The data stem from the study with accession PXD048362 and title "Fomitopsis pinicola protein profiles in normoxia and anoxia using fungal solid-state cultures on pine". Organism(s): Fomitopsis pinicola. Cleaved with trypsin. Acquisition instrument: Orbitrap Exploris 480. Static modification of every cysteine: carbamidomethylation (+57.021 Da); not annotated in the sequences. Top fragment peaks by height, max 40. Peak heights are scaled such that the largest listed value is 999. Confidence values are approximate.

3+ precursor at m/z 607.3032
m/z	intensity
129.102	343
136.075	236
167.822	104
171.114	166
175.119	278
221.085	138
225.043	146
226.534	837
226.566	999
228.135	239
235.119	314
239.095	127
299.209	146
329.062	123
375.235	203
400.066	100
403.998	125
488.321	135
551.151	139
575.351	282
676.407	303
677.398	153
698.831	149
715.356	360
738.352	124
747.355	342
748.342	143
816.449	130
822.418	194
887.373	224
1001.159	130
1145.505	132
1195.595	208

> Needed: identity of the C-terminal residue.
The residue is arginine (R).

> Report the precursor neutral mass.
In daltons, 1818.888, from (m/z − 1.00728) × 3.

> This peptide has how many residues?
Residue count: 17.

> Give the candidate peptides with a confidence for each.
LGGVPHDTYGM(ox)TSLSIR
P(correct): 99%

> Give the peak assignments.
136.075: immonium Y
171.114: b2
175.119: y1
228.135: b3
375.235: y3
488.321: y4
575.351: y5
698.831: y12++
715.356: y13-CH4SO++
738.352: y13-H2O++
747.355: y13++
1195.595: y11-CH4SO

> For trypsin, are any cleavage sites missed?
No.

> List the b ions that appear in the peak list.
b2 and b3.

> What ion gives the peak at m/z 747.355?
What appears at m/z 747.355 is y13++, namely the last 13 residues (PHDTYGMTSLSIR), charge 2+.

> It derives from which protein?
NAD-specific glutamate dehydrogenase (FOMPIDRAFT_1023833, S8E6H1, Fomitopsis schrenkii), residues 662 to 678.